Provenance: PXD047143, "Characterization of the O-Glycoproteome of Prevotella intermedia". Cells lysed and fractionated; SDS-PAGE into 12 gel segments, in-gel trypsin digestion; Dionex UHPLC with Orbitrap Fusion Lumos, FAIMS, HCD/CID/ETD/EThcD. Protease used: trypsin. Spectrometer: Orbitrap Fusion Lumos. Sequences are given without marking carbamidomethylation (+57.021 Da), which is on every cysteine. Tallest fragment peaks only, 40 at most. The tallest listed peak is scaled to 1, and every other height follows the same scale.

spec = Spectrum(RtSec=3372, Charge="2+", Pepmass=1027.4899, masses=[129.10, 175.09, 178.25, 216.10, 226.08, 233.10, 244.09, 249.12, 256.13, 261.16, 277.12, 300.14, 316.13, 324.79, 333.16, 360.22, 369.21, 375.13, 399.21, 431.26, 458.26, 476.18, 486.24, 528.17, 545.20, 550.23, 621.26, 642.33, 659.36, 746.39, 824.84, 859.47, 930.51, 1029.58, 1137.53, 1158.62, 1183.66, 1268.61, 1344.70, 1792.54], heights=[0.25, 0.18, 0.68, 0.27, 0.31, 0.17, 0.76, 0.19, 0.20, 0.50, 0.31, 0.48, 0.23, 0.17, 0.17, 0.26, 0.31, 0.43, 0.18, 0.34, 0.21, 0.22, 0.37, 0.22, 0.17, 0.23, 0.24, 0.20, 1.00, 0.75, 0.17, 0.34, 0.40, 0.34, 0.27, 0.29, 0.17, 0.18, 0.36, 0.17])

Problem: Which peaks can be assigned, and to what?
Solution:
| m/z | ion |
|---|---|
| 261.16 | y2 +NK |
| 360.22 | y3 +V |
| 431.26 | y4 +A |
| 659.36 | y6 +PM |
| 746.39 | y7 +S |
| 859.47 | y8 +L |
| 930.51 | y9 +A |
| 1029.58 | y10 +V |
| 1158.62 | y11 +E |
| 1344.70 | y12 +W |
| 244.09 | b2 +NE |
| 375.13 | b3 +M |
| 476.18 | b4 +T |
| 129.10 | y1-H2O |
| 642.33 | y6-NH3 |
| 226.08 | b2-H2O |
| 545.20 | b5-H2O |
| 216.10 | a2 |
| 233.10 | internal MT |
| 300.14 | internal PMA |
| 316.13 | internal WE |
| 369.21 | internal ALSP |
| 399.21 | internal PMAV |
| 486.24 | internal WEVA |
| 550.23 | internal SFWE |

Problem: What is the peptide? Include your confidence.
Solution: NEMTSFWEVALSPMAVNK
Conf.: 99%
Other contenders: none found